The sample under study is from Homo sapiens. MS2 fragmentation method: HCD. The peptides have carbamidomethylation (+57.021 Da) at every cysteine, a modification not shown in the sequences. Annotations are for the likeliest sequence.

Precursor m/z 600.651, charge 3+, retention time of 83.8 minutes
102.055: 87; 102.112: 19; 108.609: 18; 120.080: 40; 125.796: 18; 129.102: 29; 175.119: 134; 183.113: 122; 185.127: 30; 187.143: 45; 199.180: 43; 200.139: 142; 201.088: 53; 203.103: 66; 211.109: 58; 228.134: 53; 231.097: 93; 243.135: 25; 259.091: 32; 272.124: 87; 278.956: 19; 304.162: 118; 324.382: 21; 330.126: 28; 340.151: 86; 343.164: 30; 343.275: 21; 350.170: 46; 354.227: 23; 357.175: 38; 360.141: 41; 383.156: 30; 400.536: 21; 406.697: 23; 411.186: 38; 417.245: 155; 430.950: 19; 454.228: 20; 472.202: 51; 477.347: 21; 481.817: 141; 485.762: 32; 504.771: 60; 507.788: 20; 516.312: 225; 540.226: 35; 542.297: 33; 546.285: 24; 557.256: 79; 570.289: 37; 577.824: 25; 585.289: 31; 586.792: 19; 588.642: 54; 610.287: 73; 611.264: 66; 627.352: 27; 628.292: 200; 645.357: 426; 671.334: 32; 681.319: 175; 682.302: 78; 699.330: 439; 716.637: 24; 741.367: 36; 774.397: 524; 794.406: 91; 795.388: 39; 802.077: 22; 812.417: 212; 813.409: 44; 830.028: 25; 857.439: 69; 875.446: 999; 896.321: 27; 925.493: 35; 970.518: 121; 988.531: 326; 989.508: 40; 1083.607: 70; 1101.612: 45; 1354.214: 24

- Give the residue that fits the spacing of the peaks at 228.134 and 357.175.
  The separation is 129.041, consistent with glutamate (E) at residue mass 129.043.

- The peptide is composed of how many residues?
  Peptide length = 16 residues.

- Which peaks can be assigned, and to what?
  175.119 = y1 | 304.162 = y2 | 417.245 = y3 | 516.312 = y4 | 645.357 = y5 | 774.397 = y6 | 875.446 = y7 | 988.531 = y8 | 1101.612 = y9 | 228.134 = b2 | 357.175 = b3 | 557.256 = b5 | 628.292 = b6 | 699.330 = b7 | 812.417 = b8 | 925.493 = b9 | 627.352 = y5-H2O | 857.439 = y7-H2O | 970.518 = y8-H2O | 485.762 = y8-H2O 2+ | 1083.607 = y9-H2O | 577.824 = y10-H2O 2+ | 211.109 = b2-NH3 | 340.151 = b3-NH3 | 411.186 = b4-NH3 | 540.226 = b5-NH3 | 610.287 = b6-H2O | 611.264 = b6-NH3 | 681.319 = b7-H2O | 682.302 = b7-NH3 | 794.406 = b8-H2O | 795.388 = b8-NH3 | 200.139 = a2 | 671.334 = a7 | 185.127 = AL internal | 201.088 = EA internal | 203.103 = TE-CO internal | 231.097 = TE internal | 243.135 = LE internal | 259.091 = EE internal | 272.124 = AEA internal | 360.141 = TEE internal | 102.055 = immonium E

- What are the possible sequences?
  QVEAEAALLTEEVLER 99%

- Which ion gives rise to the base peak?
  m/z 875.446 is assigned as y7, that is, the last 7 residues (TEEVLER), charge 1+.

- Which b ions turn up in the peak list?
  b2, b3, b5, b6, b7, b8 and b9.